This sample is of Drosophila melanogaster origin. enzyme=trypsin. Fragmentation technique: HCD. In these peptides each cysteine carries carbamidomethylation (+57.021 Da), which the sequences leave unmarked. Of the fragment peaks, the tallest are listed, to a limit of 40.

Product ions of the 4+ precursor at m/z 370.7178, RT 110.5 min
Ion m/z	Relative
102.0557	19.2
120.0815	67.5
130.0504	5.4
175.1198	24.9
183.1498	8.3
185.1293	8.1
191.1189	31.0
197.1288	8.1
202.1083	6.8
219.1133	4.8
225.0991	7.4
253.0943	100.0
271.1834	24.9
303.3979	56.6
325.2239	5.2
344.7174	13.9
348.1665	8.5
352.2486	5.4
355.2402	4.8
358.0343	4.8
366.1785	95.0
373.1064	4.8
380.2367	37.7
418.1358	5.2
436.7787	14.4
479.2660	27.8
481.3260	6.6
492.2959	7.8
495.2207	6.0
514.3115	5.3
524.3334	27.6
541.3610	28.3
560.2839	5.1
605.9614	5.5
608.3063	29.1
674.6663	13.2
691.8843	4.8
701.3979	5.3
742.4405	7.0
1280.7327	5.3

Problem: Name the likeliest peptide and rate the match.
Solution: DHIIEIAFPLRR
How sure: 99%
Close rivals: n/a

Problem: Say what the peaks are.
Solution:
175.1198	y1
541.3610	y4
271.1834	y4^2+
344.7174	y5^2+
380.2367	y6^2+
436.7787	y7^2+
253.0943	b2
366.1785	b3
479.2660	b4
608.3063	b5
524.3334	y4-17
742.4405	y6-17
492.2959	y8-18^2+
348.1665	b3-18
225.0991	a2
185.1293	internal IA
191.1189	internal AF-28
219.1133	internal AF
102.0557	immonium E
120.0815	immonium F

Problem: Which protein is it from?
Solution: Glutamate dehydrogenase, mitochondrial (Gdh, P54385), residues 104 to 115.

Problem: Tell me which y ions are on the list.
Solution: y1, y4, y5, y6 and y7.